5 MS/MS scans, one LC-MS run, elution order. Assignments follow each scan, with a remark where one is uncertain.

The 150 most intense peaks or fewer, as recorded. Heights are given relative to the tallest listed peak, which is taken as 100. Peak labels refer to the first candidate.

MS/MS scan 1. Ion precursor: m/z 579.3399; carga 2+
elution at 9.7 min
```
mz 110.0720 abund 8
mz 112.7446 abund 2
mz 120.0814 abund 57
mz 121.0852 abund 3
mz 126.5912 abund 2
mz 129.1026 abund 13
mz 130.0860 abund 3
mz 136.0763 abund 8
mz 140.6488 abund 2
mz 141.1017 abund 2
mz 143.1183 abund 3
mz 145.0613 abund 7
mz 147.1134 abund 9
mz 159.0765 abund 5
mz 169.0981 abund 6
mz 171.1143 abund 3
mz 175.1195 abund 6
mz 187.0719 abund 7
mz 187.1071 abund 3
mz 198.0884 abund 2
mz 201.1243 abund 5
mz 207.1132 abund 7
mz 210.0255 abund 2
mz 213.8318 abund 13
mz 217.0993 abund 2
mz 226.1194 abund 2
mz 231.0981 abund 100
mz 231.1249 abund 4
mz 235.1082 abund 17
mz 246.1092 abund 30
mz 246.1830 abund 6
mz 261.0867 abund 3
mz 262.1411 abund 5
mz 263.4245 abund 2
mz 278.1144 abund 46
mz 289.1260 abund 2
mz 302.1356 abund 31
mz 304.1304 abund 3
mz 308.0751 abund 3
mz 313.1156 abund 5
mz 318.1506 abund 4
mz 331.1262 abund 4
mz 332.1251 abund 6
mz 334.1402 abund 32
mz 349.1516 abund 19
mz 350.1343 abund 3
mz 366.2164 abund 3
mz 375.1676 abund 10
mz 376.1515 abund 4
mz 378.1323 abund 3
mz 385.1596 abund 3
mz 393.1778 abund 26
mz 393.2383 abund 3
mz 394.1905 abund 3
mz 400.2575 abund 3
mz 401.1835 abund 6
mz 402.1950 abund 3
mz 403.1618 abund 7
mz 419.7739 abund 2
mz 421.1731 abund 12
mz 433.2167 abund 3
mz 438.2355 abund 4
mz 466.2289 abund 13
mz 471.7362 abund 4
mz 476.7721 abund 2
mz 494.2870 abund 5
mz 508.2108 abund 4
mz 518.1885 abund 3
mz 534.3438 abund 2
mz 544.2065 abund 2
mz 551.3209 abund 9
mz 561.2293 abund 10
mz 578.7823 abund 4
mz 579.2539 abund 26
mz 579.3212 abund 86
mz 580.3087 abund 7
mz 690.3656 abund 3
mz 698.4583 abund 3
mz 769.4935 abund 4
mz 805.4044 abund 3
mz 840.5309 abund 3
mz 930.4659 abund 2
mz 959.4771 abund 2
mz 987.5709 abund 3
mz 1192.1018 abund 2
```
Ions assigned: [(147.1134, "y1"), (246.1830, "y2"), (400.2575, "y4"), (698.4583, "y6"), (769.4935, "y7"), (840.5309, "y8"), (987.5709, "y9"), (494.2870, "y9²⁺"), (171.1143, "b2"), (318.1506, "b3"), (129.1026, "y1-H2O"), (130.0860, "y1-NH3"), (143.1183, "a2")]
Best hit: AVM[Oxidation]AAIK[Carbamidomethyl]PGVK (prob. 40%); alternatively another sequence or form (prob. 60%)
Observed mass: 1156.665 Da

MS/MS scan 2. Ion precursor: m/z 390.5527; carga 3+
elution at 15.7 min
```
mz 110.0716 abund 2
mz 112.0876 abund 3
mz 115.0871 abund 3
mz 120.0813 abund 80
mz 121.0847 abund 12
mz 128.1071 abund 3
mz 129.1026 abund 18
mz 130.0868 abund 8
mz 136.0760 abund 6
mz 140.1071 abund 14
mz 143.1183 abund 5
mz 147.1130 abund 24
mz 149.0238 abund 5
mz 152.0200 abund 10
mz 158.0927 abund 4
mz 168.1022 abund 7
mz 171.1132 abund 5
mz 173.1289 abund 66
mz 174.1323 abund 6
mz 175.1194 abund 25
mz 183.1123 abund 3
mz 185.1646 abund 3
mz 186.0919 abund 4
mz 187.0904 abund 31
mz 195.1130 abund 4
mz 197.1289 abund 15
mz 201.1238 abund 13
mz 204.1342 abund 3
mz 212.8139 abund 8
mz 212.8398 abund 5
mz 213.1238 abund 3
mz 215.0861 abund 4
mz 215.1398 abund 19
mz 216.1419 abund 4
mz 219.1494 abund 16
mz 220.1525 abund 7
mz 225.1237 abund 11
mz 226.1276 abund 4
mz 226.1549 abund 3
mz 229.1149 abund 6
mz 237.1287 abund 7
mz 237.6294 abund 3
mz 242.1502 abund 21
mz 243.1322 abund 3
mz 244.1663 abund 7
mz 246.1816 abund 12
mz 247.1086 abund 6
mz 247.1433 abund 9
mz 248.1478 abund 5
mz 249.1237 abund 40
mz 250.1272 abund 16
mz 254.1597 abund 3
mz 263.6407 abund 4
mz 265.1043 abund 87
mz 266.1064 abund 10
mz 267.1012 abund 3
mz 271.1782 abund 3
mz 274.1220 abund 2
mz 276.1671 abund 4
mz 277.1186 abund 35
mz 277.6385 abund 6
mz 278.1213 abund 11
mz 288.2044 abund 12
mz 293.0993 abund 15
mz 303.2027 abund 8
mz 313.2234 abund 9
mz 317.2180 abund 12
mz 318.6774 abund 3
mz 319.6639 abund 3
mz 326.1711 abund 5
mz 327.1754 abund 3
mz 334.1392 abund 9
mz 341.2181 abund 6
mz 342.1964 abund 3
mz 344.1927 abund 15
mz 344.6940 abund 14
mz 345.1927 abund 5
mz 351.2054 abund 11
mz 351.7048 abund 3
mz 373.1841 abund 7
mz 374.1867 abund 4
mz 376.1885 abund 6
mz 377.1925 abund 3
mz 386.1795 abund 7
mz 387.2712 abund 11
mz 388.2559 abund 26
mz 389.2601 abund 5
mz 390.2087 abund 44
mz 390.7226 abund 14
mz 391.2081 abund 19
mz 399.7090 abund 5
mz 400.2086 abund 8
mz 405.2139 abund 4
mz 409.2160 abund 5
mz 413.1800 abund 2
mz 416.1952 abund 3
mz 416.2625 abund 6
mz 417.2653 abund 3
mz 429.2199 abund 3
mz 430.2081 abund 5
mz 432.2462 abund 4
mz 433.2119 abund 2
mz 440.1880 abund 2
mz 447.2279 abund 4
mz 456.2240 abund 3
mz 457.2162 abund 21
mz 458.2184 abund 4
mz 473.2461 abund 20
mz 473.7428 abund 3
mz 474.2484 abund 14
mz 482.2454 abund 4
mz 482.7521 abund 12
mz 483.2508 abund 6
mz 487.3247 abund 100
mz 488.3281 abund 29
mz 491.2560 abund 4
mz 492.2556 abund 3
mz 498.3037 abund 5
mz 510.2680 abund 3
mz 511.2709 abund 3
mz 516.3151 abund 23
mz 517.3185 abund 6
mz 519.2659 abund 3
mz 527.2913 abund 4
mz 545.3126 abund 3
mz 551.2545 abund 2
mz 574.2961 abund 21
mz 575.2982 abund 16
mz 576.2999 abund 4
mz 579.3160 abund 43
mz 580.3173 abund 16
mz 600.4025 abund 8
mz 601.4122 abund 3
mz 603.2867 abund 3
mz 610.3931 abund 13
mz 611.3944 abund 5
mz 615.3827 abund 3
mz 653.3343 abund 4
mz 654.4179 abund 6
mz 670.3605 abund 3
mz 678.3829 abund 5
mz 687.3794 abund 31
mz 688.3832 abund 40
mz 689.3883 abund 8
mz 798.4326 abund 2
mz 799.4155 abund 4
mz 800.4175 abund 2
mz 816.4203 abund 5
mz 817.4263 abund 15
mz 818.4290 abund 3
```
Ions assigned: [(175.1194, "y1"), (288.2044, "y2"), (387.2712, "y3"), (516.3151, "y4"), (615.3827, "y5"), (386.1795, "b3"), (457.2162, "b4"), (229.1149, "b4²⁺"), (277.6385, "b5²⁺"), (653.3343, "b6"), (158.0927, "y1-NH3"), (271.1782, "y2-NH3"), (498.3037, "y4-H2O"), (440.1880, "b4-NH3"), (429.2199, "a4"), (112.0876, "Imm-R-NH3"), (458.2184, "b4 M+1"), (517.3185, "y4 M+1")]
Best hit: DNRAPVEVIR picked at isotope +1 (prob. 90%)
Formula: C49H85N17O16
Theoretical neutral mass: 1167.6360 Da
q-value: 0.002
Observed mass: 1168.636 Da (M+1 peak)

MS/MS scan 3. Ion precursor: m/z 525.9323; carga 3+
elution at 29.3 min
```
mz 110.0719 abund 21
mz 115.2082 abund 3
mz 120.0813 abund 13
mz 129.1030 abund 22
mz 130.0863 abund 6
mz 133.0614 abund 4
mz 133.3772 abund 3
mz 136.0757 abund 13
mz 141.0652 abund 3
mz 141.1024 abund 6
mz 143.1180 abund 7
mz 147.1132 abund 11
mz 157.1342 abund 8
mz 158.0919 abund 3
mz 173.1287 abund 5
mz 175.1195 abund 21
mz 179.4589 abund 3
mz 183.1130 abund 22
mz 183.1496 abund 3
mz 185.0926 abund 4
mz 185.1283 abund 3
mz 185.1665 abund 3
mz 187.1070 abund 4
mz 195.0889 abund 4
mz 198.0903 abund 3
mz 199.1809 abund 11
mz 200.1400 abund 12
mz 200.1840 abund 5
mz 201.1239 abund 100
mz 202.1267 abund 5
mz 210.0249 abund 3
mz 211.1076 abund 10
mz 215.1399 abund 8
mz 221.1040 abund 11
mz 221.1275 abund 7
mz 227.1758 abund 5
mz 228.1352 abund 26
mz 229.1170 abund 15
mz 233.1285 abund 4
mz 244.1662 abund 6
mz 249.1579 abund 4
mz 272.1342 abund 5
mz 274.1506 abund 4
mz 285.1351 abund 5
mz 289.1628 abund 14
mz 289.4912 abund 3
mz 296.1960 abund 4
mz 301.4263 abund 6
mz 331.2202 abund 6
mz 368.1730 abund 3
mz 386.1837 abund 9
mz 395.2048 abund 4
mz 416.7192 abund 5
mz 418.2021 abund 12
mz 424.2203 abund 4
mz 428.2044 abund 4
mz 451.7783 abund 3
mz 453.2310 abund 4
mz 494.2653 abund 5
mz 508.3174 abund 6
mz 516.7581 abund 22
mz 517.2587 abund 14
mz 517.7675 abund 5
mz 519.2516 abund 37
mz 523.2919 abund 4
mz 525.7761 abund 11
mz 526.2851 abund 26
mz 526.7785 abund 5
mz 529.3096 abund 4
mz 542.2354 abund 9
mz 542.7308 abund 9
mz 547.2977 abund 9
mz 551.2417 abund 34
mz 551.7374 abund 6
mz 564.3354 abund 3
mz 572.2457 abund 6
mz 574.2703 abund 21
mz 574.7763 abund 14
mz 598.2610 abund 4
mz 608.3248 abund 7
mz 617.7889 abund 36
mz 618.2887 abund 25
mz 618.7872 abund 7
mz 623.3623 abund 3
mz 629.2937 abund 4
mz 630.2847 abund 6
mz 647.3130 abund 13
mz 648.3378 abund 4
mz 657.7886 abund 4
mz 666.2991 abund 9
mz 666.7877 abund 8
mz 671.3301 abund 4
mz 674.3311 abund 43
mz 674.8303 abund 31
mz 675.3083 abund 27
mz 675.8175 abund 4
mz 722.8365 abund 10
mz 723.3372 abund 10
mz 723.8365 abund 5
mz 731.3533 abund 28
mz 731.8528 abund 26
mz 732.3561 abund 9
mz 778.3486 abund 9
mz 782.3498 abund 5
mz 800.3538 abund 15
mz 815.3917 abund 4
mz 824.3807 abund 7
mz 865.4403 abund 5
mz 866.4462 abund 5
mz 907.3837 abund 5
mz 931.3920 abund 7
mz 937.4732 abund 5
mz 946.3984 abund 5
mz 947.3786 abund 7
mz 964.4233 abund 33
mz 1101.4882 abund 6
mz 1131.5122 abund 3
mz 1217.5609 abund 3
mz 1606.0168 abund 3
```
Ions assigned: [(175.1195, "y1"), (331.2202, "y2"), (547.2977, "y4"), (274.1506, "y4²⁺"), (416.7192, "y7²⁺"), (516.7581, "y9²⁺"), (574.2703, "y10²⁺"), (617.7889, "y11²⁺"), (674.3311, "y12²⁺"), (731.3533, "y13²⁺"), (228.1352, "b2"), (158.0919, "y1-NH3"), (722.8365, "y13-NH3²⁺"), (211.1076, "b2-NH3"), (200.1400, "a2"), (517.2587, "y9²⁺ M+1"), (574.7763, "y10²⁺ M+1"), (618.2887, "y11²⁺ M+1"), (618.7872, "y11²⁺ M+2"), (674.8303, "y12²⁺ M+1"), (723.3372, "y13-NH3²⁺ M+1"), (723.8365, "y13-NH3²⁺ M+2"), (731.8528, "y13²⁺ M+1"), (732.3561, "y13²⁺ M+2")]
Best hit: LNLSDAEVADSERR picked at isotope +1 (prob. 99%)
Formula: C63H107N21O26
Theoretical neutral mass: 1573.7696 Da
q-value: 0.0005
Observed mass: 1574.775 Da (M+1 peak)

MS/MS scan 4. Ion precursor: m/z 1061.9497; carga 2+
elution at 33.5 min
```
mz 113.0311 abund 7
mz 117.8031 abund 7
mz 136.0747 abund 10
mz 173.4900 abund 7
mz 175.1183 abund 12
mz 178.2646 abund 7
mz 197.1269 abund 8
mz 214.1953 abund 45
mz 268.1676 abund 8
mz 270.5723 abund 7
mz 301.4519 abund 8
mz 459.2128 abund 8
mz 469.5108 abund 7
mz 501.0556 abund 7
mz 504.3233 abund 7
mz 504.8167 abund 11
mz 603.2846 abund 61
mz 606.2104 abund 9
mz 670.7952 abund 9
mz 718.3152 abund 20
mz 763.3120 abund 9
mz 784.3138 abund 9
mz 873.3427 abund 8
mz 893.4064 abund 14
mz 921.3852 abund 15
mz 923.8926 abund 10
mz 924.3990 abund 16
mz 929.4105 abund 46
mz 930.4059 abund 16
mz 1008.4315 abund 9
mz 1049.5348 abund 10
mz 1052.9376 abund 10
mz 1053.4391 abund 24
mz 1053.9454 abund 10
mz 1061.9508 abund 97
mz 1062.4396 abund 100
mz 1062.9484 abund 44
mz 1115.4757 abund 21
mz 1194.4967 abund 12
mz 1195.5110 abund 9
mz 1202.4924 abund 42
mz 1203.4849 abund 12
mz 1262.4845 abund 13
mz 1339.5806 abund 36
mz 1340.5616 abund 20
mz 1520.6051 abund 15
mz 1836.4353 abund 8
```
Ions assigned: [(175.1183, "y1"), (603.2846, "y6"), (718.3152, "y7"), (929.4105, "y9"), (1115.4757, "y11"), (1202.4924, "y12"), (1339.5806, "y13"), (763.3120, "y14²⁺"), (923.8926, "y17²⁺"), (921.3852, "b7"), (1008.4315, "b8"), (1194.4967, "b10"), (1520.6051, "b13"), (1052.9376, "precursor-H2O²⁺"), (1053.4391, "precursor-NH3²⁺"), (1061.9508, "precursor²⁺"), (136.0747, "Imm-Y"), (924.3990, "y17²⁺ M+1"), (930.4059, "y9 M+1"), (1053.9454, "precursor-NH3²⁺ M+1")]
Best hit: FEYSAWHSGEPNN[Deamidated]GGNAER (prob. 99%)
Formula: C91H123N27O33
Theoretical neutral mass: 2121.8777 Da
Error: +3.4 ppm
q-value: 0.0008
Observed mass: 2121.885 Da

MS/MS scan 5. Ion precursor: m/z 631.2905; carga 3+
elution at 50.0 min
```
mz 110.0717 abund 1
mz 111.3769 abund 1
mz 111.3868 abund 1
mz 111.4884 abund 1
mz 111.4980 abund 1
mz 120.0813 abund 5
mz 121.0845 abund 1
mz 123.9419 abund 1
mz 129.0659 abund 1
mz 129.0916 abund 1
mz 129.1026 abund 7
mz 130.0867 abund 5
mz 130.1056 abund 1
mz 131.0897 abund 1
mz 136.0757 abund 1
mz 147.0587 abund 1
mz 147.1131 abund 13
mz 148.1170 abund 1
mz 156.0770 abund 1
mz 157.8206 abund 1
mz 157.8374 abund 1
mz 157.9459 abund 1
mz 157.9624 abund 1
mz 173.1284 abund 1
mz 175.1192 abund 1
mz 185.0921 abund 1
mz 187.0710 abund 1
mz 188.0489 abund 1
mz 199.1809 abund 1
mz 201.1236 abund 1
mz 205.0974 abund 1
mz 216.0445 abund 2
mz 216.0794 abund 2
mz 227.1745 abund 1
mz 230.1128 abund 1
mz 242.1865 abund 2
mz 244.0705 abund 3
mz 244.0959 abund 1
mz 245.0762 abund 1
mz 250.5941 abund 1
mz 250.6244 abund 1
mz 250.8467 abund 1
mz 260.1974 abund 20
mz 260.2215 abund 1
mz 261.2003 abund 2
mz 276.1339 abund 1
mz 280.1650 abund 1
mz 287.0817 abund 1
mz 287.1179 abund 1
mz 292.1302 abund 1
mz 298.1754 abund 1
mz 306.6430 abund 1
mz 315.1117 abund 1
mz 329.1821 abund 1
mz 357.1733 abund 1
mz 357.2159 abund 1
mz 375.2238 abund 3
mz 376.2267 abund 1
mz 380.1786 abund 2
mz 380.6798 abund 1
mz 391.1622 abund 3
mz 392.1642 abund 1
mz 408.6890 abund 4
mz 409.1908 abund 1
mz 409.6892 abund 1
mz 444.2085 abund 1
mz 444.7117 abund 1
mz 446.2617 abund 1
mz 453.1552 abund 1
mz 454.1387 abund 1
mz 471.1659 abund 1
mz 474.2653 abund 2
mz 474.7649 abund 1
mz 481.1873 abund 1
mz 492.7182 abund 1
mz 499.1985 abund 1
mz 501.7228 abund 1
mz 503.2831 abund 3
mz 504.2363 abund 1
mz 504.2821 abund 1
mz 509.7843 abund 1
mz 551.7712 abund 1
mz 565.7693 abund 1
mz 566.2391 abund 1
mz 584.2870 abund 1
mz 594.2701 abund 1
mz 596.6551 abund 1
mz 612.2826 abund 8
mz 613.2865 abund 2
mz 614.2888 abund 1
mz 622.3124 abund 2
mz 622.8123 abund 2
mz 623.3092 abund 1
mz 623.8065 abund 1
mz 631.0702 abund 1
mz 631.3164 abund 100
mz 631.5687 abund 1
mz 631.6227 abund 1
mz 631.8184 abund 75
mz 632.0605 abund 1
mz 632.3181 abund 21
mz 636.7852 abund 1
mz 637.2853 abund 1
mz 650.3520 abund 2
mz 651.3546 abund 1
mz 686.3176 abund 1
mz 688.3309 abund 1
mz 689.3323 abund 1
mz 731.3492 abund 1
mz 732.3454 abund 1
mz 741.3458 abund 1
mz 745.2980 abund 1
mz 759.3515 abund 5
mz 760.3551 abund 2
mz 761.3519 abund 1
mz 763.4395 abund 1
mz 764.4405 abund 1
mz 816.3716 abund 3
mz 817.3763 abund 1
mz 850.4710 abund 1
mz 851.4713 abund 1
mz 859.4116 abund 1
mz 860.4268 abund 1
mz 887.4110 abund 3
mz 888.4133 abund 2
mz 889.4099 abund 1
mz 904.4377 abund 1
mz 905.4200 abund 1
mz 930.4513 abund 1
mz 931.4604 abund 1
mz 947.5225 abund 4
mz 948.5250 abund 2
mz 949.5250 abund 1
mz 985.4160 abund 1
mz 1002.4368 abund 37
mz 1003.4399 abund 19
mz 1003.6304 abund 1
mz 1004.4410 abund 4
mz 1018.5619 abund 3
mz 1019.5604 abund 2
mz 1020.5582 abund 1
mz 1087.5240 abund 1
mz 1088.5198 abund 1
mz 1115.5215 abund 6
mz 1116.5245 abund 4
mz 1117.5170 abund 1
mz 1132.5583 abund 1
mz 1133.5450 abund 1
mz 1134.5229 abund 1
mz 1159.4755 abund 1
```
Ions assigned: [(156.0770, "y1"), (745.2980, "y6"), (1159.4755, "y10"), (636.7852, "y11²⁺"), (686.3176, "y12²⁺"), (292.1302, "b3"), (741.3458, "y13-H2O²⁺"), (930.4513, "b9-H2O"), (816.3716, "b15-H2O²⁺"), (110.0717, "Imm-H"), (120.0813, "Imm-F"), (136.0757, "Imm-Y"), (121.0845, "Imm-F M+1"), (637.2853, "y11²⁺ M+1"), (931.4604, "b9-H2O M+1")]
Best hit: SGFTQVLSQAQSHDYSH (prob. 50%); alternatively QSEQGAM[Oxidation]EHYLGAQQAK (prob. 15%); alternatively another sequence or form (prob. 35%)
Observed mass: 1890.850 Da

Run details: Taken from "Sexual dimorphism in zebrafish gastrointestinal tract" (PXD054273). Species sampled: Danio rerio. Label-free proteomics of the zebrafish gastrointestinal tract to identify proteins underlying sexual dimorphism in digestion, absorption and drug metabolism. GI tract homogenized in 1% SDS with sonication; proteins run ~2 cm into 12% SDS-PAGE, in-gel reduction, alkylation and trypsin digestion; peptides extracted with formic acid/acetonitrile; label-free LC-MS/MS on Q Exactive HF. Conditions of this sample: material: gastrointestinal tract. For digestion, trypsin was used. The spectra come from Q Exactive HF, and fragmentation was by HCD.